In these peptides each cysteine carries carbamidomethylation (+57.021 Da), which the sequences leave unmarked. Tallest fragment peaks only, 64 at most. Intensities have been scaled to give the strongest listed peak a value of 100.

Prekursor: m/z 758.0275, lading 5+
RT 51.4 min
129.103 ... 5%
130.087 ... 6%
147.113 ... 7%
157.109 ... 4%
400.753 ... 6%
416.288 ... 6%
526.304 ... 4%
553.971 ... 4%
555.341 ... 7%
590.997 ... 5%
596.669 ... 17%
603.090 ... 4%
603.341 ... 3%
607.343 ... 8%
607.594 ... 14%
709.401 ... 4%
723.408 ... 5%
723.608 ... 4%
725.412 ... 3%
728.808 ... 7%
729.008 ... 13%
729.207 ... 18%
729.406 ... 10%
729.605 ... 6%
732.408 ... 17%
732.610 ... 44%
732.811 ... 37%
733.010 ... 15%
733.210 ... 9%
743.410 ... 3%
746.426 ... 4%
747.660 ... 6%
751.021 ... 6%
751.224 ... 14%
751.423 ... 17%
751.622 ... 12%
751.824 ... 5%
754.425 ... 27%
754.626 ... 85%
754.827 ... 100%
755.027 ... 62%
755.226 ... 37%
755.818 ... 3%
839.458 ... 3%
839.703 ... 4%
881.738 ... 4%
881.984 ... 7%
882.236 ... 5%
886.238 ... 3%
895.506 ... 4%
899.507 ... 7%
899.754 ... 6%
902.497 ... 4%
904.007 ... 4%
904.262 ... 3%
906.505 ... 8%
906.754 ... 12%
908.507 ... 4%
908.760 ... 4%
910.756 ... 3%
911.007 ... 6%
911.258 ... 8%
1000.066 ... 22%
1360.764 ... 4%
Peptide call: RWLVPGWRLGWILIHDRRDIFGNEIRDGLVK (90%)
Elemental formula: C176H273N53O41
Mass error: +2.8 ppm
Matched intensity: 49%
Bonds covered: 7 of 30
Species: Homo sapiens
Order taken from the database: R1-V4, P5-R8, L9-D16, R17-D19, I20-E24, I25-D27, G28-V30
Interpreted peaks: 754.827 prec-NH3⁵⁺ M+1, 754.626 prec-NH3⁵⁺, 755.027 prec-NH3⁵⁺ M+2, 755.226 prec-NH3⁵⁺ M+3, 754.425 prec-H2O⁵⁺, 1000.066 b16²⁺, 596.669 y15³⁺, 555.341 b4, 147.113 y1, 130.087 y1-NH3, 416.288 y4, 400.753 y7²⁺, 129.103 y1-H2O, 1360.764 y12, 526.304 b8²⁺

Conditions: Taxon: Homo sapiens. The proteins underwent trypsin digestion. The spectra were recorded with HCD fragmentation.